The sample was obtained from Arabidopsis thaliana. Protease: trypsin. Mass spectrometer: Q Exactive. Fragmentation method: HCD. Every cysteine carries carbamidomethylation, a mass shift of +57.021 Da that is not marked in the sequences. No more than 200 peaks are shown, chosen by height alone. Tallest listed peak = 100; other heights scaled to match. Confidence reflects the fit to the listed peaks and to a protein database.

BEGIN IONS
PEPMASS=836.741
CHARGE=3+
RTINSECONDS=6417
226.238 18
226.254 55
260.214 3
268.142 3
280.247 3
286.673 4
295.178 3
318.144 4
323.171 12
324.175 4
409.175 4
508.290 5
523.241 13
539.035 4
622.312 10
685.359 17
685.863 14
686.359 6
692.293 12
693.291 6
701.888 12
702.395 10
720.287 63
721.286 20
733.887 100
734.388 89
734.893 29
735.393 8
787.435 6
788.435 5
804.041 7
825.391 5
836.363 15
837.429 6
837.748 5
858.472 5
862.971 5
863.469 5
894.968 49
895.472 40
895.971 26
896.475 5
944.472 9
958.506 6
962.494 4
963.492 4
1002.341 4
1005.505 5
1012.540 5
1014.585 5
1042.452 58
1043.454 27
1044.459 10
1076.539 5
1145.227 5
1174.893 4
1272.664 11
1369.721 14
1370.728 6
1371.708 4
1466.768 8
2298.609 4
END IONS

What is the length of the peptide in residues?
The peptide has 22 residues.

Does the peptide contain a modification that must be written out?
Yes, it bears cyclisation to pyroglutamate on the N-terminus, phosphorylation on S3 and oxidation on M14.

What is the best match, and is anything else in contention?
[Gln->pyro-Glu]-QRS[Phospho]WVPPQPPPVAM[Oxidation]AEAVEAIR
Estimated confidence: 99%

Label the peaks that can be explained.
b2+ at 268.142, int. PPQ at 323.171, int. PPQ iso1 at 324.175, b6++ at 409.175, b4-H3PO4+ at 523.241, b5-H3PO4+ at 622.312, y13++ at 685.359, y13++ iso1 at 685.863, y13++ iso2 at 686.359, a5+ at 692.293, a5+ iso1 at 693.291, y14-CH4SO++ at 701.888, y14-CH4SO++ iso1 at 702.395, b5+ at 720.287, b5+ iso1 at 721.286, y14++ at 733.887, y14++ iso1 at 734.388, y14++ iso2 at 734.893, y14++ iso3 at 735.393, y7+ at 787.435, y7+ iso1 at 788.435, y8+ at 858.472, y17-CH4SO++ at 862.971, y17-CH4SO++ iso1 at 863.469, y17++ at 894.968, y17++ iso1 at 895.472, y17++ iso2 at 895.971, y17++ iso3 at 896.475, b8-H3PO4+ at 944.472, y9+ at 1005.505, y10-CH4SO+ at 1012.540, b8+ at 1042.452, b8+ iso1 at 1043.454, b8+ iso2 at 1044.459, y10+ at 1076.539, y12+ at 1272.664, y13+ at 1369.721, y13+ iso1 at 1370.728, y14+ at 1466.768

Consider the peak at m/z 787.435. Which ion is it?
At m/z 787.435 the ion is y7+, which denotes the last 7 residues (EAVEAIR), charge 1+.